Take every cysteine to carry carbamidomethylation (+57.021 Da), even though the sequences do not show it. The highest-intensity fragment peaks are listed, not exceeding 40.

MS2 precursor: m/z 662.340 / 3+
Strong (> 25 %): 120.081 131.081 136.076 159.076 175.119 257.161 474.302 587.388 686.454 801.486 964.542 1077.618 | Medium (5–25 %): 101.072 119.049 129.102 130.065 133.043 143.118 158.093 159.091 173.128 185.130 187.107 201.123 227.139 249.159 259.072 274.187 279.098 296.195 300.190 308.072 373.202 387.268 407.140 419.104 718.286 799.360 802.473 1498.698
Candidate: SALTEM[+15.9949]CVLYDVLSIVR (almost certain, 99%)
Elemental formula: C86H145N21O28S2
Monoisotopic mass: 1984.0009 Da
Taxon: Homo sapiens
Observed mass: 1983.998 Da
Residues the ladder does not order: S1-A2, L3-T4, E5-V8
Identified fragments:
175.119 → y1
274.187 → y2
387.268 → y3
474.302 → y4
587.388 → y5
686.454 → y6
801.486 → y7
964.542 → y8
1077.618 → y9
159.076 → b2
373.202 → b4
158.093 → y1-17
257.161 → y2-17
131.081 → a2
173.128 → int. LS-28
201.123 → int. LS
279.098 → int. YD
300.190 → int. VLS
308.072 → int. M[+15.9949]C
407.140 → int. M[+15.9949]CV
133.043 → Imm-C(cam)
136.076 → Imm-Y

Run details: The sample was taken from Homo sapiens. Experimental condition: strain: HUVEC (primary human umbilical vein endothelial cells); material: endothelial cells; treatment: interleukin 1-beta; extract: nuclear protein fraction; method: label-free DDA, Q Exactive. Protease for the digest: trypsin. The method of fragmentation was HCD.